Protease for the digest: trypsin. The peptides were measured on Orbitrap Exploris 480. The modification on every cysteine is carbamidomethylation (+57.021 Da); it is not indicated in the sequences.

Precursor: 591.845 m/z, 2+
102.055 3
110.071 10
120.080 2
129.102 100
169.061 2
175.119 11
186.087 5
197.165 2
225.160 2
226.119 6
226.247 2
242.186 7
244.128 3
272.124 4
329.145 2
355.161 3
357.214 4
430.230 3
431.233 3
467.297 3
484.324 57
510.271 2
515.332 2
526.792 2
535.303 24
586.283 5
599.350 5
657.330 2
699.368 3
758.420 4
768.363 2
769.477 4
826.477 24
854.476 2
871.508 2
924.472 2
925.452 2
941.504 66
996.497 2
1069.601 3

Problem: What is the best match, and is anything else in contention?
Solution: IKDGGIDPLVR [99%]

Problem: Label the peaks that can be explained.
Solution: {"175.12": "y1", "484.32": "y4", "599.35": "y5", "826.48": "y8", "941.50": "y9", "1069.60": "y10", "535.30": "y10^2", "242.19": "b2", "357.21": "b3", "699.37": "b7", "467.30": "y4-17", "924.47": "y9-17", "526.79": "y10-17^2", "225.16": "b2-17", "244.13": "internal KD"}

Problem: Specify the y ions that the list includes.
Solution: y1, y4, y5, y8, y9 and y10.

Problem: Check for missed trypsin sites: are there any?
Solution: The enzyme failed to cut after K2, giving a count of 1.